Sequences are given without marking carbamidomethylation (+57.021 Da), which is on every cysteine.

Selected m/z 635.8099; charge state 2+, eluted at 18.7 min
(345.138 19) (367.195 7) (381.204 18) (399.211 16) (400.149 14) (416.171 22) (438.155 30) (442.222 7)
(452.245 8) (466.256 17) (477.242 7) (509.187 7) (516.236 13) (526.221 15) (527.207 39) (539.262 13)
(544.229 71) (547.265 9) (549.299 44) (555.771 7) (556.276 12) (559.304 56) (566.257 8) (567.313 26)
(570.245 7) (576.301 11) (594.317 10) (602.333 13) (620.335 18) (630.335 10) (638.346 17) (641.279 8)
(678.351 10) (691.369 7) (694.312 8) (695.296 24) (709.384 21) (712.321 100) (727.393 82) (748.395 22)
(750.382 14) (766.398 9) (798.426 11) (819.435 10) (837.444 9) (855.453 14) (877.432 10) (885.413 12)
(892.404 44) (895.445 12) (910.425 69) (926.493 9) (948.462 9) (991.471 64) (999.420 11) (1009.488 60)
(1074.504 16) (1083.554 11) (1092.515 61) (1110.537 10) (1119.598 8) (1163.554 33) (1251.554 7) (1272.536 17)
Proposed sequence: TNEAGAPAPTVTAA
How sure: 99%
Formula: C53H87N15O21
Monoisotopic mass: 1269.6201 Da
Intensity explained: 65%
Protein match: AMP-activated protein kinase glycogen-binding domain-containing protein (PDIGIT_LOCUS15635, A0A9W4USU9)
Protein positions: 713-726
Peptide ends: one end was not made by the enzyme
Stretches of unproven order: T1-E3, P9-T10
Matched peaks: b(8)+ = 712.32 | y(8)+ = 727.39 | b(6)+ = 544.23 | b(10)+ = 910.43 | b(11)-H2O+ = 991.47 | b(12)-H2O+ = 1092.52 | b(11)+ = 1009.49 | y(6)+ = 559.30 | b(10)-H2O+ = 892.40 | b(6)-NH3+ = 527.21 | b(13)-H2O+ = 1163.55 | internal PAPTVT = 567.31 | b(8)-NH3+ = 695.30 | b(4)+ = 416.17 | y(8)-H2O+ = 709.38 | b(3)+ = 345.14 | b(6)-H2O+ = 526.22 | y(10)+ = 855.45 | a(6)+ = 516.24 | y(9)+ = 798.43 | b(12)+ = 1110.54 | y(7)+ = 630.34 | y(10)-H2O+ = 837.44 | y(11)+ = 926.49 | b(7)+ = 641.28 | b(8)-H2O+ = 694.31 | internal PAPT = 367.20

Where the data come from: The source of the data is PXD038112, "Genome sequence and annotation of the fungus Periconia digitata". Sample organism: Periconia digitata. Conditions of this sample: strain: Y3 (CNCM I-4278); material: mycelium. Cleavage enzyme: trypsin. Source instrument: timsTOF Pro.